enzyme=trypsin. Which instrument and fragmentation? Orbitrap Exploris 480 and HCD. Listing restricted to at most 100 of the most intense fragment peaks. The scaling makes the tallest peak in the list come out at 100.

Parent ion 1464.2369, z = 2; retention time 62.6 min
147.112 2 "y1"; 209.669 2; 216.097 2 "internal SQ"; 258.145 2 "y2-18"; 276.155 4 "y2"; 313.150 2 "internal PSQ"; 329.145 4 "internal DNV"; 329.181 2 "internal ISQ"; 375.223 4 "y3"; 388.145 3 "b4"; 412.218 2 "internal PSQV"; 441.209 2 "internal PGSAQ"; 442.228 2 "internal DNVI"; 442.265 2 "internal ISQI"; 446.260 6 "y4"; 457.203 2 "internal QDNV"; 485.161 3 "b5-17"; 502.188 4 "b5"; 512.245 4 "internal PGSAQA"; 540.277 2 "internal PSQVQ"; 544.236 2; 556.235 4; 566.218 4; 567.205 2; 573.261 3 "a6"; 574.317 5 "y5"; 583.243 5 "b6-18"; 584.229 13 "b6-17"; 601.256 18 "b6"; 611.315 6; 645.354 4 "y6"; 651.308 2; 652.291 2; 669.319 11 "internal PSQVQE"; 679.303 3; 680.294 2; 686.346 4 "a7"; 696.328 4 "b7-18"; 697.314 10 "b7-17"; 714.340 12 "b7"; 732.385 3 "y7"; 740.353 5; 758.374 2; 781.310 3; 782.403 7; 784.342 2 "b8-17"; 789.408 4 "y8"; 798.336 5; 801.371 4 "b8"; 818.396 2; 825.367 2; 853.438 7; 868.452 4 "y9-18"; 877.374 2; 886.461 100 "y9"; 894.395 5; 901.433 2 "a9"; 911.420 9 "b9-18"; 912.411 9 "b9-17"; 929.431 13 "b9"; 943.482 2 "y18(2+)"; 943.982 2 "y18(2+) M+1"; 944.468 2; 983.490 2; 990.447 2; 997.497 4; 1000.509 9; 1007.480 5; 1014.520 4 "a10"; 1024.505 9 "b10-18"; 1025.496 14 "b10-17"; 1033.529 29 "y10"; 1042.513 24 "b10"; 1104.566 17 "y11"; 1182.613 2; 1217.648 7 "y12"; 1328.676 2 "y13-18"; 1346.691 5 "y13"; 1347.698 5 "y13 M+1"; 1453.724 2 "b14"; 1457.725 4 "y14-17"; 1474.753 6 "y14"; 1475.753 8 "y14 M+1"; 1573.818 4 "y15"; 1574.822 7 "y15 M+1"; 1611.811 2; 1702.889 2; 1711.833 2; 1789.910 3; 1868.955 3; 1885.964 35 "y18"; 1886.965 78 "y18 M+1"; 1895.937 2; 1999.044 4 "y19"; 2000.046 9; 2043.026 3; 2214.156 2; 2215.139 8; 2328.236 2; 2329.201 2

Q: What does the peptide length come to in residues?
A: It has 28 residues.

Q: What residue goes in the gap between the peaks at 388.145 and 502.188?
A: Between the peaks lies a gap of 114.043, matching asparagine (N), for which the residue mass is 114.043.

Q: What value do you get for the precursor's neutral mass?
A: 2926.459 Da, found by subtracting 1.00728 from the m/z and multiplying the difference by 2.

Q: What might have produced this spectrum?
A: GSQDNVISQIPSQVQELAFPGSAQAVEK 0.99

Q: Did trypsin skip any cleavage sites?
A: No missed cleavages.

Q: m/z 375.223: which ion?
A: The ion observed at m/z 375.223 is y3. It represents the last 3 residues (VEK), charge 1+.

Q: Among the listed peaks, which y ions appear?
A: y1, y2, y3, y4, y5, y6, y7, y8, y9, y10, y11, y12, y13, y14, y15, y18 and y19.

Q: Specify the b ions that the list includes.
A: b4, b5, b6, b7, b8, b9, b10 and b14.